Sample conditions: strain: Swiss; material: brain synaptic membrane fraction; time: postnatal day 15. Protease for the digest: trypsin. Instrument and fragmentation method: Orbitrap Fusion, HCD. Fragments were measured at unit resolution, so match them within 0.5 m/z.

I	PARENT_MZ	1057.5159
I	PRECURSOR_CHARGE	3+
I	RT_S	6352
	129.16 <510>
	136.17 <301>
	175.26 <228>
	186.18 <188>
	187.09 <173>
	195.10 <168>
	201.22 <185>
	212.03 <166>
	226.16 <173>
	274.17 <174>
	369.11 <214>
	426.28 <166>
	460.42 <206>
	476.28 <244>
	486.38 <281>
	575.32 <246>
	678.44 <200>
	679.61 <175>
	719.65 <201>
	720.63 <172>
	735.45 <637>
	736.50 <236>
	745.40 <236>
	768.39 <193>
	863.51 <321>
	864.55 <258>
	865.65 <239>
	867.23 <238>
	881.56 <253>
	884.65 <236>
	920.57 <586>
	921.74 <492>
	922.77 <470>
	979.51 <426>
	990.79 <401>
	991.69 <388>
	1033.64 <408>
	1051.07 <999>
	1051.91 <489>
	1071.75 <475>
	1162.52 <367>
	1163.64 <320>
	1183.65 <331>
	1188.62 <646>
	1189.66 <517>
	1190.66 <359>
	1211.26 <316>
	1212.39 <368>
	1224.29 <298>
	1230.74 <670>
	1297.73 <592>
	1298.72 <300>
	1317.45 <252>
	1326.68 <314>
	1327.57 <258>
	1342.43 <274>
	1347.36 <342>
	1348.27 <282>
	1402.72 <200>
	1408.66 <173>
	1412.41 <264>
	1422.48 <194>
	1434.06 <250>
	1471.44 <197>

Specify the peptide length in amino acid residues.
Number of residues: 28.

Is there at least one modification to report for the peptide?
The answer is no.

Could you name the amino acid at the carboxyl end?
Arginine, R.

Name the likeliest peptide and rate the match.
ATTVTCTRFTDEYQLYEDIGKGAFSVVR
Confidence in the match: 98%
Not ruled out: n/a

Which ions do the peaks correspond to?
735.45,y7
1297.73,y22^2+
920.57,y9
1033.64,y10
1347.36,b24-H2O^2+
863.51,y8
1326.68,b12
136.17,imm. Y
1327.57,b12 M+1
575.32,y11^2+
745.40,b13^2+
736.50,y7 M+1
175.26,y1
460.42,y4
678.44,y6
768.39,y14-H2O^2+
274.17,y2 or b3

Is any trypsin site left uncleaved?
Count: 2. Location: after R8 and K21.

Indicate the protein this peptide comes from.
Calcium/calmodulin-dependent protein kinase type II subunit beta (Camk2b, P28652), residues 2 to 29.

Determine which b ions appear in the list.
b12 and b13.